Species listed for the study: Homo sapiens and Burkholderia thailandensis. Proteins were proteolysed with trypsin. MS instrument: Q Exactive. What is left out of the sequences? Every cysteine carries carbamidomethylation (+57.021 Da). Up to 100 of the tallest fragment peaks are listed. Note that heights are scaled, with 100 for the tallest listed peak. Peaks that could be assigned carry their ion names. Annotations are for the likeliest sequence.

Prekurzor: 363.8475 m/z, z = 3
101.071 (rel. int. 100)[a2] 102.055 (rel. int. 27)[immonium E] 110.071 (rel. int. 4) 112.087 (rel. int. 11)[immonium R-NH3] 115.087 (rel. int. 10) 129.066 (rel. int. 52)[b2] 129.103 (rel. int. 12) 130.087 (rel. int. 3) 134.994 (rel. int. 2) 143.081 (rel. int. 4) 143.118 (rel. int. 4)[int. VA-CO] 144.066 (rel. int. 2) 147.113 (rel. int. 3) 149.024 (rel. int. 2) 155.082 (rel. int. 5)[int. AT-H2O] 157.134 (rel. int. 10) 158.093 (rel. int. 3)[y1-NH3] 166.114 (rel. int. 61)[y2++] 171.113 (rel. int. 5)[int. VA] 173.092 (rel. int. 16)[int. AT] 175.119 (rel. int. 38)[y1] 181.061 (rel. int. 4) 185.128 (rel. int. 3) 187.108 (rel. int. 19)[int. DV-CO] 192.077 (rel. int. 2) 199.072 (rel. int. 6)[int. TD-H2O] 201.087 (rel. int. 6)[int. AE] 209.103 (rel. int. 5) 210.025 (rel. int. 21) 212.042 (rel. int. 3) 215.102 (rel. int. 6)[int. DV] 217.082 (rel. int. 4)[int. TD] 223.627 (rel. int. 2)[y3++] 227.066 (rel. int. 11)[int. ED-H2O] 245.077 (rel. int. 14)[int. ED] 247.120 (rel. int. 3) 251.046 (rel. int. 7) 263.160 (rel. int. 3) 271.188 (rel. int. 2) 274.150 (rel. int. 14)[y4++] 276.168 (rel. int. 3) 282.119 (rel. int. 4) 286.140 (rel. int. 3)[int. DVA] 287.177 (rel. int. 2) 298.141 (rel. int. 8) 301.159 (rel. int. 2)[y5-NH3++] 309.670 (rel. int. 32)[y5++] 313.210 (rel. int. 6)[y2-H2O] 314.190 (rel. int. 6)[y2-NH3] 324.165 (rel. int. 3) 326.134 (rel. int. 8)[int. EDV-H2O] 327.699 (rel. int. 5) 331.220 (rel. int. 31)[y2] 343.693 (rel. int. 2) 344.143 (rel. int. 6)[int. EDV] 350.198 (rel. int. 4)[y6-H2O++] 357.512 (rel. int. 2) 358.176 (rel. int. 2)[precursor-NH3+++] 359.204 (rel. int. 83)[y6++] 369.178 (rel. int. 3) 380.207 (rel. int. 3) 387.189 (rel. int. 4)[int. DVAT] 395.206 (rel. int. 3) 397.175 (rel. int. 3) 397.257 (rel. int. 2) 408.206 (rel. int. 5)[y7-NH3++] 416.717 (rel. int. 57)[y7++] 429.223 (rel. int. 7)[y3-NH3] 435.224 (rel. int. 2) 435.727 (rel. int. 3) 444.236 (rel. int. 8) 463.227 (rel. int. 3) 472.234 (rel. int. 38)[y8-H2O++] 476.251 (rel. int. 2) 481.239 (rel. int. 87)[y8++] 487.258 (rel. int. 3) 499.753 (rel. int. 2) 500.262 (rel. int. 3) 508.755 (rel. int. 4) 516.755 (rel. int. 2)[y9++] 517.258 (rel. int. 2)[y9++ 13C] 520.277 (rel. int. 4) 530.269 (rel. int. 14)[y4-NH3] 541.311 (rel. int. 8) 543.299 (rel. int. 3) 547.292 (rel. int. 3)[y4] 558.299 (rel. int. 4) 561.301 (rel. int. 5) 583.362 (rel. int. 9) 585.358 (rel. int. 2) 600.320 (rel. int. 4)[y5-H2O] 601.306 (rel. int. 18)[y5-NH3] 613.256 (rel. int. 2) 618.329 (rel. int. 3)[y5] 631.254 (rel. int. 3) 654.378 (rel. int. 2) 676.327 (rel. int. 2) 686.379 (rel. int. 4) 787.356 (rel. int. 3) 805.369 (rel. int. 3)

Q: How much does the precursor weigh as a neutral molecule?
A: 1088.521 Da. Working: subtract the proton mass 1.00728 from the m/z, then multiply by 3.

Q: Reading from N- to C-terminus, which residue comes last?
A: The residue is arginine (R).

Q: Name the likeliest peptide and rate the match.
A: GAEDVATDRR - high, 99%

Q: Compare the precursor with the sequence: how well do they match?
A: That is an error of -0.3 ppm, since the calculated m/z is 363.8476.

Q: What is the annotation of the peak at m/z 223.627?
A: Peak m/z 223.627 -> y3++: the last 3 residues (DRR), charge 2+.

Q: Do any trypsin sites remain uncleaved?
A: The number of missed sites is 1: after R9.

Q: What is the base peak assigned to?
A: At m/z 101.071: a2, corresponding to the first 2 residues (GA), charge 1+, minus CO.